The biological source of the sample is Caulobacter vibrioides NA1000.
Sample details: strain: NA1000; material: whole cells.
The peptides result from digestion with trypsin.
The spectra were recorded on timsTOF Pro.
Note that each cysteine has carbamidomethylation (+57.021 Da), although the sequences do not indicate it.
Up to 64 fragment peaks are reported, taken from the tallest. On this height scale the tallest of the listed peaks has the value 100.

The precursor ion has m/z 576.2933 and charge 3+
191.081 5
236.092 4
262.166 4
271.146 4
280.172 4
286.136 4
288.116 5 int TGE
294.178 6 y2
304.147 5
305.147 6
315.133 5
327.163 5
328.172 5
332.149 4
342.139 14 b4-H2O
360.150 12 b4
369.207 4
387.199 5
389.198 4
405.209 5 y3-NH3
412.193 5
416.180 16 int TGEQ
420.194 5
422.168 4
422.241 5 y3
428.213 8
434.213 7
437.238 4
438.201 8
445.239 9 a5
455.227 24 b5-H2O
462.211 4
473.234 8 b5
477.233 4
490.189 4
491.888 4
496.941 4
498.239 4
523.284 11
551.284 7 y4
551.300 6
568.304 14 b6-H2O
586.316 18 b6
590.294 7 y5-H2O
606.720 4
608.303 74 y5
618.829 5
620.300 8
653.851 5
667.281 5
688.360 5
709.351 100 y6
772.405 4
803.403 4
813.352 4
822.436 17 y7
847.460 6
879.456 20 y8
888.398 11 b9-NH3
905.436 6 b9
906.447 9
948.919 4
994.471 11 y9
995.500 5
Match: SGQSILFDGLTGEQFK - 99%
PTMs: none
Elemental formula: C77H119N19O26
Theoretical neutral mass: 1725.8574 Da
Precursor error: +0.4 ppm
Matched intensity: 64%
Bond coverage: 11 of 15